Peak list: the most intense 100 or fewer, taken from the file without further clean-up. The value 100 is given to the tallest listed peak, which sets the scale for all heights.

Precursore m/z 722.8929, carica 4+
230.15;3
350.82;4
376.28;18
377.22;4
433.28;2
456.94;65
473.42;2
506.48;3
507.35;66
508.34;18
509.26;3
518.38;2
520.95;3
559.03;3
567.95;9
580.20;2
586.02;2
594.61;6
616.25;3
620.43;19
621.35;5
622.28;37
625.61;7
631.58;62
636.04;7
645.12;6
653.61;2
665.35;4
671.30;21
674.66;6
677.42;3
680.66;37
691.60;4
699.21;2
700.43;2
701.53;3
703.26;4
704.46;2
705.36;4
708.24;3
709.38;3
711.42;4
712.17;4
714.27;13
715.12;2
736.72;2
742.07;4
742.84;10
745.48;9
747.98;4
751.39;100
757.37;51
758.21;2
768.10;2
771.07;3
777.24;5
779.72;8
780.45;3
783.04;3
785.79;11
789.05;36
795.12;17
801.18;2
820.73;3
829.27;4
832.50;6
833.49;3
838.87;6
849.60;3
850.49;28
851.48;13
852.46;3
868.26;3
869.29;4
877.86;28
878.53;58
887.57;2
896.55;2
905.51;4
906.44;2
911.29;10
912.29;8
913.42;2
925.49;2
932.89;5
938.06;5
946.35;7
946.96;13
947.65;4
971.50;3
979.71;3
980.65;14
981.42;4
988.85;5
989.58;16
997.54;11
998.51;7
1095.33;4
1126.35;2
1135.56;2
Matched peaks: 507.35 y2, 456.94 b4++, 631.58 b12+++, 757.37 b15+++, 680.66 b13+++, 850.49 y5, 877.86 b11++, 620.43 y3, 508.34 y2 isotope, 376.28 y1, 795.12 b16+++, 946.96 b12++, 997.54 y6, 567.95 y7++ or y12+++, 998.51 y6 isotope, 832.50 y5-H2O, 621.35 y3 isotope, 377.22 y1 isotope
Matches:
1. [+229.1629]-IK[+229.1629]PDQFTYTSDHFETIMK[+229.1629]: 99%
Calculated mass: 2887.5399 Da | Mass error: +0.9 ppm | Intensity explained: 44% | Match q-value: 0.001 | Taxon: Homo sapiens | Cleavage: one end was not made by the enzyme

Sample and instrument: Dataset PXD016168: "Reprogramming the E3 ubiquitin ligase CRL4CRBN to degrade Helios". Sample: Homo sapiens. Sample details: run type: fraction series; strain: Jurkat; material: cells; health: T-cell acute lymphoblastic leukemia cell line; time: 4 hours; tmt channels: vehicle (DMSO) x3, ALV1 1 µM, ALV2 1 µM; fraction: 2. Peptides were produced with trypsin as the protease. Acquired on Orbitrap Fusion Lumos with CID. MS2 resolution: low (0.5 m/z tolerance).